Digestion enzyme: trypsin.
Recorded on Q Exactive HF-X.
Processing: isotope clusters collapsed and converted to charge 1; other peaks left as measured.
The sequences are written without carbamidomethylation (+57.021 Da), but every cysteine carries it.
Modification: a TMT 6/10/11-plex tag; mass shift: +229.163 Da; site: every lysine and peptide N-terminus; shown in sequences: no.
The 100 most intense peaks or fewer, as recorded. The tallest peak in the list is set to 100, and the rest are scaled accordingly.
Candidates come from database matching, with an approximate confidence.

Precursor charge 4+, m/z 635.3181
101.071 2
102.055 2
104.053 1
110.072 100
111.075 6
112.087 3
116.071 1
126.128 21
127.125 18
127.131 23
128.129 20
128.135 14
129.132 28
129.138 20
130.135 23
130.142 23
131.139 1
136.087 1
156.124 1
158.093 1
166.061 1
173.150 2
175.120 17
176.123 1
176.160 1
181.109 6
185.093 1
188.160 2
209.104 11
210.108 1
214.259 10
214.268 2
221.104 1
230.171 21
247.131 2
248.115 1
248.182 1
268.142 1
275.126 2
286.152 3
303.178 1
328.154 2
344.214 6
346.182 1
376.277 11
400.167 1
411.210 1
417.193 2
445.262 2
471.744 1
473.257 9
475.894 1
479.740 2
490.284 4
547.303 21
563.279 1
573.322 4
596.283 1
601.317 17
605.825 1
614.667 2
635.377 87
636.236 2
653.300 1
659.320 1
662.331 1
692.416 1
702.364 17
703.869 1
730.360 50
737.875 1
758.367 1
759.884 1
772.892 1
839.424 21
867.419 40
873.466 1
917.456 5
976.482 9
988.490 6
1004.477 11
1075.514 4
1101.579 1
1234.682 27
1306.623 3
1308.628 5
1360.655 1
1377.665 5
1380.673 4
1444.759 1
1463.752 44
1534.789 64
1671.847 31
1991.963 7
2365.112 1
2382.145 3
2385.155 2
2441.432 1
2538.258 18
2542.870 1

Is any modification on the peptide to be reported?
Modifications to report: none.

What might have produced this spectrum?
NEQEHHAGGDSQKDIMQR
Confidence: near certain, 99%
Other possibilities: none close

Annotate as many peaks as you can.
y1	175.120
y2	303.178
y4	547.303
y5	662.331
y8	1234.682
y10^2+	703.869
y11	1463.752
y12	1534.789
y13	1671.847
b1	344.214
b2	473.257
b3	601.317
b4	730.360
b5	867.419
b6	1004.477
b7	1075.514
b14	1991.963
y1-NH3	158.093
y2-NH3	286.152
y3-NH3	417.193
a2	445.262
a3	573.322
a4	702.364
a5	839.424
a6	976.482
p	2538.258
int(HA-CO)	181.109
int(HA)	209.104
int(HH-CO)	247.131
int(HH)	275.126
Imm-Q	101.071
Imm-E	102.055
Imm-M	104.053
Imm-H	110.072
Imm-R-NH3	112.087
whole tag	230.171
reporter	126.128
reporter	127.125
reporter	127.131
reporter	128.129
reporter	128.135
reporter	129.132
reporter	129.138
reporter	130.135
reporter	130.142
reporter	131.139
Imm-H isotope	111.075
y1 isotope	176.123
int(HA) isotope	210.108